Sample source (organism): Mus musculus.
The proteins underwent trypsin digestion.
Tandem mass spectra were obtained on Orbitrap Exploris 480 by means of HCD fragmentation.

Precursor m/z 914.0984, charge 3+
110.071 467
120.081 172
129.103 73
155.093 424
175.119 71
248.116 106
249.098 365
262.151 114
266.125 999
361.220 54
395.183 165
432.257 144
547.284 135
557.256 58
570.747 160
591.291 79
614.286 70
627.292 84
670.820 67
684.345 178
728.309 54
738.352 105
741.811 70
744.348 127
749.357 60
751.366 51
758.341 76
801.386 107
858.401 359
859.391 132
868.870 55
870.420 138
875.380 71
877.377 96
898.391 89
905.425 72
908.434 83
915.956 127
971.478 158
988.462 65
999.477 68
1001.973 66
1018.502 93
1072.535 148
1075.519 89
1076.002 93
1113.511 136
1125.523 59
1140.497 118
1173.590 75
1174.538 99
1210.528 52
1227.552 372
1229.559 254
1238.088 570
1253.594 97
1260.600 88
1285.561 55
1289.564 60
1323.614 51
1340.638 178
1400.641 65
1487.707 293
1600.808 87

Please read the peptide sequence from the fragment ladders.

A neutral mass of 2739.273 Da follows from the precursor at m/z 914.0984 with charge 3+.

y ions in order from the C-terminus, measured from water plus a proton (19.018):
y1 175.119: +156.101 = R
y2 262.151: +87.032 = S
y3 361.220: +99.069 = V
y4 432.257: +71.037 = A
y5 547.284: +115.027 = D
y6 684.345: +137.061 = H
y7 870.420: +186.075 = W
y8 999.477: +129.057 = E
y9 1113.511: +114.034 = N
y10 1227.552: +114.041 = N
y11 1340.638: +113.086 = L/I
y12 1487.707: +147.069 = F
y13 1600.808: +113.101 = L/I
End of the y ladder to MH+: 1139.47 = residues left unassigned

Starting from a proton (1.007), the b series reads from the N-terminus:
b2 266.125: +265.118 = a gap that fits H + Q (order open)
b ion 591.291: +325.166 = residues left unassigned
b ion 738.352: +147.061 = F
b ion 898.391: +160.039 = C(+57.02)
b ion 1140.497: +242.106 = a gap that fits N + Q (order open)
b ion 1253.594: +113.097 = L/I

From these steps alone: [gap 265.118][gap 325.166]FC[Carbamidomethyl][gap 242.106]LFLNNEWHDAVSR. L stands for leucine or isoleucine, which have the same mass.

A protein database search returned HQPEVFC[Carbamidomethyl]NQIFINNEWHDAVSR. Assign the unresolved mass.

265.118 Da is HQ, whose residues add up to 265.117.
325.166 Da is PEV, whose residues add up to 325.164.
242.106 Da is NQ, whose residues add up to 242.102.
The peptide's calculated mass is 2739.261 Da.

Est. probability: 99%
Matched peaks: 266.125 -> b2+, 1238.088 -> y20++, 110.071 -> imm H, 1227.552 -> y10+, 249.098 -> b2-NH3+, 1487.707 -> y12+, 1229.559 -> y20-NH3++, 684.345 -> y6+, 1340.638 -> y11+, 120.081 -> imm F, 570.747 -> b9++, 432.257 -> y4+, 870.420 -> y7+, 1113.511 -> y9+, 547.284 -> y5+, 744.348 -> y12++, 1140.497 -> b9+, 262.151 -> y2+, 248.116 -> b2-H2O+, 738.352 -> b6+, 1253.594 -> b10+, 898.391 -> b7+, 1600.808 -> y13+, 627.292 -> b10++, 908.434 -> precursor-NH3+++, 591.291 -> b5+, 175.119 -> y1+, 614.286 -> y10++, 999.477 -> y8+, 670.820 -> y11++, 1001.973 -> y16++, 1400.641 -> b11+, 557.256 -> y9++, 361.220 -> y3+, 1210.528 -> y10-NH3+, 1323.614 -> y11-NH3+